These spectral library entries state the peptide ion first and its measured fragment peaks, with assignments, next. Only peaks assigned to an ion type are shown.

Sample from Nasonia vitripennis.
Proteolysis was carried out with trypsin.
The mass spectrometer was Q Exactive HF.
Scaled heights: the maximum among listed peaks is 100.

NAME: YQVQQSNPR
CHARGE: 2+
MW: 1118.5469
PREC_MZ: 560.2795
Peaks
m/z 136.08, Int. 100 = imm(Y)
m/z 828.43, Int. 87 = y7
m/z 292.13, Int. 74 = b2
m/z 729.36, Int. 57 = y6
m/z 601.30, Int. 27 = y5
m/z 272.17, Int. 27 = y2
m/z 175.12, Int. 16 = y1
m/z 551.27, Int. 10 = parent-18(2+)
m/z 101.07, Int. 10 = imm(Q)
m/z 84.04, Int. 8 = imm(Q-17)
Estimated confidence: confident

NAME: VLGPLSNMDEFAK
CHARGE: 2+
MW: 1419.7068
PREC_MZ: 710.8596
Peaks
m/z 120.08, Int. 100 = imm(F)
m/z 129.10, Int. 93 = y1-18
m/z 941.40, Int. 84 = y8
m/z 185.16, Int. 83 = a2
m/z 1208.56, Int. 54 = y11
m/z 576.27, Int. 49 = y10(2+)
m/z 147.11, Int. 38 = y1
m/z 213.16, Int. 37 = b2
m/z 1054.48, Int. 29 = y9
m/z 854.36, Int. 28 = y7
m/z 201.12, Int. 27 = y2-17
m/z 268.17, Int. 24 = internal-LGP
m/z 130.09, Int. 19 = y1-17
m/z 604.78, Int. 17 = y11(2+)
m/z 494.26, Int. 17 = y4
m/z 740.33, Int. 16 = y6
m/z 609.29, Int. 15 = y5
m/z 1151.54, Int. 15 = y10
m/z 102.06, Int. 14 = imm(E)
Estimated confidence: confident